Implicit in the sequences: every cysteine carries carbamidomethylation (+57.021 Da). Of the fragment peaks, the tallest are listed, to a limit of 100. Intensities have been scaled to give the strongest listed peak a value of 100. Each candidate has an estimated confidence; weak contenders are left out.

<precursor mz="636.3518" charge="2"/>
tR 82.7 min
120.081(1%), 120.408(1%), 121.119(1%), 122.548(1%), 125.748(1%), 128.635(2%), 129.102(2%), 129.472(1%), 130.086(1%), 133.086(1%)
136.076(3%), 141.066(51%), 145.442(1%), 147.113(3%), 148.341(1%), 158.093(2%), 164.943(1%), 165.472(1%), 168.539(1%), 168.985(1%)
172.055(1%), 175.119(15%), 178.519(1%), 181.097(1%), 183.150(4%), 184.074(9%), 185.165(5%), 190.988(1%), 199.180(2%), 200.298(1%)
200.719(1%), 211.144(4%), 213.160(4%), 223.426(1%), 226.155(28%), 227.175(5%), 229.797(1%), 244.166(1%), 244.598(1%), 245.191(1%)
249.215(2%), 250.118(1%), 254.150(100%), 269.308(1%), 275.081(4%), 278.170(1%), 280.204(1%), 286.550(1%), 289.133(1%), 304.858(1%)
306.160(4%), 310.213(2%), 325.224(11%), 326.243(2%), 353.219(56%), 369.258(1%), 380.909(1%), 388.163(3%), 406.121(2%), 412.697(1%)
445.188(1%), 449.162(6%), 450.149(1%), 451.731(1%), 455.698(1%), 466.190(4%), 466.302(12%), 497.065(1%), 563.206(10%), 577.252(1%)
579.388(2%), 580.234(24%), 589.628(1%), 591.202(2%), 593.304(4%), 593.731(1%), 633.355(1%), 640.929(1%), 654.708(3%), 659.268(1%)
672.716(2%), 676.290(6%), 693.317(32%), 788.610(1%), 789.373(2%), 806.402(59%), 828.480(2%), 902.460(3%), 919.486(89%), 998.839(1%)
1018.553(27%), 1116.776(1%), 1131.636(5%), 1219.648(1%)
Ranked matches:
* (+43.01)-PLVIILNCMR, near certain, 99%
Mods: carbamylation on the N-terminus | Formula: C55H98N16O14S2 | Monoisotopic mass: 1270.6890 Da | Mass error: +0.0 ppm | Protein: Sterile alpha motif domain-containing protein 9 (SAMD9, Q5K651) | Location: 828-837 | Protein's organism: Homo sapiens | Measured neutral mass: 1270.689 Da | Stretches of unproven order: none
Fragment ions: 141.066 [b1], 158.093 [y1-17], 175.119 [y1], 185.165 [internal LV-28], 199.180 [internal II-28], 213.160 [internal LV], 226.155 [a2], 227.175 [internal II], 254.150 [b2], 275.081 [internal NC], 289.133 [y2-17], 306.160 [y2], 325.224 [a3], 326.243 [internal LVI], 353.219 [b3], 388.163 [internal LNC], 406.121 [internal NCM], 449.162 [y3-17], 451.731 [y7-17^2], 466.190 [y3], 466.302 [b4], 563.206 [y4-17], 579.388 [b5], 580.234 [y4], 676.290 [y5-17], 693.317 [y5], 789.373 [y6-17], 806.402 [y6], 902.460 [y7-17], 919.486 [y7], 1018.553 [y8], 1131.636 [y9]

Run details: The biological source of the sample is Homo sapiens. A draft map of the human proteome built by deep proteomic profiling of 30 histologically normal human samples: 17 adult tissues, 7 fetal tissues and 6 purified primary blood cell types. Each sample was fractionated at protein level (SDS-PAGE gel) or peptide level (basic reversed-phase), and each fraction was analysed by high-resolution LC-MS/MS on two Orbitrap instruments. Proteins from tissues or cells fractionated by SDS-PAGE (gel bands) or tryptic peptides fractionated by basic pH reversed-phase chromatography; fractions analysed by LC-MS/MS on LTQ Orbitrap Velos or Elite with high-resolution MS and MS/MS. Recorded for this sample: clinical group: histologically normal; time: adult; material: CD4+ T cells; extract: basic reversed-phase peptide fractionation; method: basic reversed-phase fractionation, LTQ Orbitrap Elite; fraction: 05. Peptides were generated by digestion with trypsin. Frag. method: HCD.